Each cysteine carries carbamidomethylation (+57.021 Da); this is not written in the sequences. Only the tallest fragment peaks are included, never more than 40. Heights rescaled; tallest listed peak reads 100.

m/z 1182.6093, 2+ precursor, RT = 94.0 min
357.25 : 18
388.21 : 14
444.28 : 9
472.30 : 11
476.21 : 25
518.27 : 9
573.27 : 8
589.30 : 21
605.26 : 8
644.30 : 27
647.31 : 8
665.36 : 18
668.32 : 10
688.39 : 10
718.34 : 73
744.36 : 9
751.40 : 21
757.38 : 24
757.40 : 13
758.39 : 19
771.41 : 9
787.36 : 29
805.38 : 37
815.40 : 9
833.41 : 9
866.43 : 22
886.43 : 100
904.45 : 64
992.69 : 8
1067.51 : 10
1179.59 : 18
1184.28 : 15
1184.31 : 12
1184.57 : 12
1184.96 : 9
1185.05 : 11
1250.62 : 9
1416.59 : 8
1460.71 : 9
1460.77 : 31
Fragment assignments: y3 +PIK (357.25); y4 +S (444.28); y7 +SGY (751.40); y8 +N[+0.9840] (866.43); y11 +LAE (1179.59); y12 +A (1250.62); y14 +PL (1460.77); b5 (476.21); b6 +L (589.30); b7 +E (718.34); b8 +S (805.38); b9 +V (904.45); b8-H2O (787.36); b9-H2O (886.43)
Top candidate: AFADALESVPLALAEN[+0.9840]SGYSPIK
Conf.: 99%
Error: +6.1 ppm; Precursor neutral mass: 2363.204 Da

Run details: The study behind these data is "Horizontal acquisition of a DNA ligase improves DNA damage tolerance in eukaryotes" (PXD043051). The sample under study is from Adineta vaga. Digest: trypsin. Instrument for these spectra: timsTOF Pro.